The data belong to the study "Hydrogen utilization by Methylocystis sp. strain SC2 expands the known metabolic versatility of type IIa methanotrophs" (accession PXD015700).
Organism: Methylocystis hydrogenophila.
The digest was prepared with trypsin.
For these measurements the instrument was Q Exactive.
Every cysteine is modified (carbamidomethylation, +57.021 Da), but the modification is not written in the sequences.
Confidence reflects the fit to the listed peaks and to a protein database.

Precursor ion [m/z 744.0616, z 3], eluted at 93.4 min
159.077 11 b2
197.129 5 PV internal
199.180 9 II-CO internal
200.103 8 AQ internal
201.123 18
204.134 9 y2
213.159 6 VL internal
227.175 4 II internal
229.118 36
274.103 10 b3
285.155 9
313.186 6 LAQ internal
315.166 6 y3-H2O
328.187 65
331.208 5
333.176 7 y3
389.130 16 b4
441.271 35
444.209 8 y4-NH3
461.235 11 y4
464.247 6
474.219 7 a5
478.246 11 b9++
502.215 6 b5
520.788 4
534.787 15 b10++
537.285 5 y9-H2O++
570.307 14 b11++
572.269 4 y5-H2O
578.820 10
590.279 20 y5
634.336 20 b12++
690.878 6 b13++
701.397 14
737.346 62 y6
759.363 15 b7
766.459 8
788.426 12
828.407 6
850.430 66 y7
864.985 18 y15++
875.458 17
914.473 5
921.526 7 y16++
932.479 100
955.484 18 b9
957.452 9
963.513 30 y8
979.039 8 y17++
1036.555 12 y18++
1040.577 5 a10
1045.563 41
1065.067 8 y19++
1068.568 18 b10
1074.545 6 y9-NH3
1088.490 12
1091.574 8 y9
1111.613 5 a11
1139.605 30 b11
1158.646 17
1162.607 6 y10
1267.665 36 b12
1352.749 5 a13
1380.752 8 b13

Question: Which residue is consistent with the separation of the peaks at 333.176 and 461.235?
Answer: The step is 128.059; glutamine (Q) has residue mass 128.059 and matches it.

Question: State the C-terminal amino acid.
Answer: The residue is lysine (K).

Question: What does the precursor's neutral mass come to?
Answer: 2229.163 Da; that is (m/z − 1.00728) times 3.

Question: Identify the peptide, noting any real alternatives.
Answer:
- TGDDITRPVLAQIIFEQEGK (99%)
Apparently also in the isolation window: DIVLIGSSGAELGVR/2 at m/z 743.42, with 229.12 (b2) | 328.19 (b3) | 331.21 (y3) | 441.27 (b4) | 701.40 (y7) | 788.43 (y8) | 875.46 (y9) | 932.48 (y10) | 1045.56 (y11) | 1158.65 (y12)